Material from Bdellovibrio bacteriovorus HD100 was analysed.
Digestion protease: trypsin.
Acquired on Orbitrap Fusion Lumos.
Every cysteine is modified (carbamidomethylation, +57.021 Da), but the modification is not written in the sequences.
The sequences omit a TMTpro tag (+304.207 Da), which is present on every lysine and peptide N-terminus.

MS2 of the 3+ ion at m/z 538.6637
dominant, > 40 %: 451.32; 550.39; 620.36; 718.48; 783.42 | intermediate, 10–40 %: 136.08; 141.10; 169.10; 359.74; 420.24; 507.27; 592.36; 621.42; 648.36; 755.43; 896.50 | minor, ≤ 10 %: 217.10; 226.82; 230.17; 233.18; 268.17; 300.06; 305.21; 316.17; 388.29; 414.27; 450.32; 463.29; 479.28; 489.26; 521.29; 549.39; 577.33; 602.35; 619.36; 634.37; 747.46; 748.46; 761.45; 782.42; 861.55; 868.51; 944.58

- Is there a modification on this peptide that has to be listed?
  Nope.

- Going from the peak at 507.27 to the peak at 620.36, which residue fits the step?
  The separation is 113.09, consistent with leucine or isoleucine (L/I) at residue mass 113.08.

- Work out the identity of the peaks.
  136.08 is Imm-Y; 141.10 is internal-PA-CO; 169.10 is internal-PA; 268.17 is internal-PAV; 305.21 is intact tag; 359.74 is y4^2; 420.24 is b1; 451.32 is y1; 479.28 is a2; 489.26 is b2-H2O; 507.27 is b2; 550.39 is y2; 592.36 is a3; 602.35 is b3-H2O; 620.36 is b3; 621.42 is y3; 718.48 is y4; 755.43 is a4; 783.42 is b4; 868.51 is a5; 896.50 is b5

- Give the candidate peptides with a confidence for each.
  1. DSLYIPAVK [90%]
2. DSIYIPAVK [10%]
These differ only by I and L, which have the same mass.